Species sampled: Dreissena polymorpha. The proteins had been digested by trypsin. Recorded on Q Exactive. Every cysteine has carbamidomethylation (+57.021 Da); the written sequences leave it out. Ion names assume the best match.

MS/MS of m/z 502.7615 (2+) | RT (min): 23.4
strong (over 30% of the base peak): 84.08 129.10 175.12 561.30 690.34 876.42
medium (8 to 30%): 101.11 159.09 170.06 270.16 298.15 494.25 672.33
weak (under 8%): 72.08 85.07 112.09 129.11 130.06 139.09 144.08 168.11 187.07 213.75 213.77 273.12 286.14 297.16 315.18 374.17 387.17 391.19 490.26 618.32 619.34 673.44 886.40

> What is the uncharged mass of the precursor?
Evaluating 2 × (m/z − 1.00728) gives 1003.508 Da.

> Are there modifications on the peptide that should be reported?
No modifications to list.

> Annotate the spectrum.
175.12,y1 +R
391.19,y3 +TD
490.26,y4 +V
561.30,y5 +A
690.34,y6 +E
876.42,y7 +W
315.18,b2 +KW
273.12,y2-NH3
374.17,y3-NH3
672.33,y6-H2O
298.15,b2-NH3
101.11,a1
494.25,parent-NH3++
387.17,int WEA
72.08,V immonium
84.08,K-NH3 immonium
112.09,R-NH3 immonium
129.11,R immonium
159.09,W immonium

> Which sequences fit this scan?
KWEAVTDR (confidence 99%)

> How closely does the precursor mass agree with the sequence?
The calculated m/z is 502.7616, so the error is -0.2 ppm.

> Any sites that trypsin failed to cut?
1 (after K1).

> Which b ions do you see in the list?
b2.